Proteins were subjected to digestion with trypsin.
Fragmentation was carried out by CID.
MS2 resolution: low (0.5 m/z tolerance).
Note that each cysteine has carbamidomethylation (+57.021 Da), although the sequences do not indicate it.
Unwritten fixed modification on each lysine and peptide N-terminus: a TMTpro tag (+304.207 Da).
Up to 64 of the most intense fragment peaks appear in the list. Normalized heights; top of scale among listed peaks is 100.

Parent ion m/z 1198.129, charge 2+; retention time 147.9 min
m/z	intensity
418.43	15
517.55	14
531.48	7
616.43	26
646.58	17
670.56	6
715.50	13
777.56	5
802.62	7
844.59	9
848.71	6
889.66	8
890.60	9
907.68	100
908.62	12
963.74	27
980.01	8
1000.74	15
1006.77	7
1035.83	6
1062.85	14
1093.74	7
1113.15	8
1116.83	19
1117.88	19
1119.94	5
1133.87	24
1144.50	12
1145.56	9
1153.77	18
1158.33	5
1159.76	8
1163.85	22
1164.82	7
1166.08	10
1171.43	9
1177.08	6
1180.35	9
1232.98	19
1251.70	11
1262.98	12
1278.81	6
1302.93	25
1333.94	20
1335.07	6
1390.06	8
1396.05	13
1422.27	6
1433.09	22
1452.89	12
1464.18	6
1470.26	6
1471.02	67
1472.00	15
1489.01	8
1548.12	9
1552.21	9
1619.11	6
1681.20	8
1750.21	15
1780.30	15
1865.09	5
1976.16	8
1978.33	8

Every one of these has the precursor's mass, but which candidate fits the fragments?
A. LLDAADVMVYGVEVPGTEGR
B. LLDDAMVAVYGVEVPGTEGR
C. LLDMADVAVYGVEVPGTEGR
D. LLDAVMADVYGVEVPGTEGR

Best fit: C

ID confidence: 99%
Matched peaks:
616.43	y6
715.50	y7 +V
844.59	y8 +E
1000.74	y10 +GV
1163.85	y11 +Y
1262.98	y12 +V
1333.94	y13 +A
1433.09	y14 +V
1548.12	y15 +D
1619.11	y16 +A
1750.21	y17 +M
1865.09	y18 +D
1978.33	y19 +L
418.43	b1 +L
531.48	b2 +L
646.58	b3 +D
777.56	b4 +M
848.71	b5 +A
963.74	b6 +D
1062.85	b7 +V
1133.87	b8 +A
1232.98	b9 +V
1396.05	b10 +Y
1452.89	b11 +G
1552.21	b12 +V
1681.20	b13 +E
1780.30	b14 +V
1116.83	b8-NH3
1164.82	y11+i
1335.07	y13+i